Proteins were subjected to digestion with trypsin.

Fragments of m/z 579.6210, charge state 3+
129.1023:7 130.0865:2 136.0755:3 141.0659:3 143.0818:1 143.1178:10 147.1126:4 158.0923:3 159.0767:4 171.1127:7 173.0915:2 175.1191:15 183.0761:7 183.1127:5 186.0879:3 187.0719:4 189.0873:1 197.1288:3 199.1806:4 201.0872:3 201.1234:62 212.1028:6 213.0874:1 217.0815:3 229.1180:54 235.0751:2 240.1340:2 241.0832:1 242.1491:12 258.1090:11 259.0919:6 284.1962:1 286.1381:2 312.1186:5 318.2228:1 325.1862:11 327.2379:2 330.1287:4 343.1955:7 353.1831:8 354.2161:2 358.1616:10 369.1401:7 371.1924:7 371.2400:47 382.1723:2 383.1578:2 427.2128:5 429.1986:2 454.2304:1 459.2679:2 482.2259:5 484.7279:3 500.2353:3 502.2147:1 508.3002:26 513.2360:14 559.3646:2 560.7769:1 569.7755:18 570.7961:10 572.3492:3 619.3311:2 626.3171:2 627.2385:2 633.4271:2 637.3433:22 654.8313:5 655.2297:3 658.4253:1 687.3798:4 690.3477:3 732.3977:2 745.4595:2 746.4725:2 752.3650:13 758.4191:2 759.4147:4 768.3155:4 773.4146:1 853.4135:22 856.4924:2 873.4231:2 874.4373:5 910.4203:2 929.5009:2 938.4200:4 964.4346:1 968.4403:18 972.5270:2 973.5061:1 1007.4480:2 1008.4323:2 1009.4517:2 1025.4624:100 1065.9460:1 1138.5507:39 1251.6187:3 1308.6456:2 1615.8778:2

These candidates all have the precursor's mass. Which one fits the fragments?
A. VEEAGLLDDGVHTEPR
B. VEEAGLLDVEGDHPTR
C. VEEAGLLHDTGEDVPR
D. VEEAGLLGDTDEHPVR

Selected: D, VEEAGLLGDTDEHPVR.

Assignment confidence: 0.99
Peaks accounted for:
y1 +R 175.1191
y3 +PV 371.2400
y4 +H 508.3002
y5 +E 637.3433
y6 +D 752.3650
y7 +T 853.4135
y7 2+ 427.2128
y8 +D 968.4403
y8 2+ 484.7279
y9 +G 1025.4624
y9 2+ 513.2360
y10 +L 1138.5507
y10 2+ 569.7755
y11 +L 1251.6187
y11 2+ 626.3171
y12 +G 1308.6456
y12 2+ 654.8313
y13 2+ +A 690.3477
b2 +VE 229.1180
b3 +E 358.1616
b4 +A 429.1986
y1-NH3 158.0923
y3-NH3 354.2161
y5-H2O 619.3311
y9-H2O 1007.4480
y9-NH3 1008.4323
y10-H2O 2+ 560.7769
a2 201.1234
GL-CO internal 143.1178
GL internal 171.1127
EA-CO internal 173.0915
EA-H2O internal 183.0761
DT-CO internal 189.0873
PV internal 197.1288
EA internal 201.0872
DT internal 217.0815
EE-H2O internal 241.0832
AGL internal 242.1491
EAG internal 258.1090
EE internal 259.0919
GLL internal 284.1962
LGD internal 286.1381
EEA-H2O internal 312.1186
EEA internal 330.1287
EAGL internal 371.1924
Further peaks fit a co-eluting peptide: QGVDADINGLR/2 at m/z 579.30, with b2 186.0879, y4 459.2679, y5 572.3492, y6 687.3798, y7 758.4191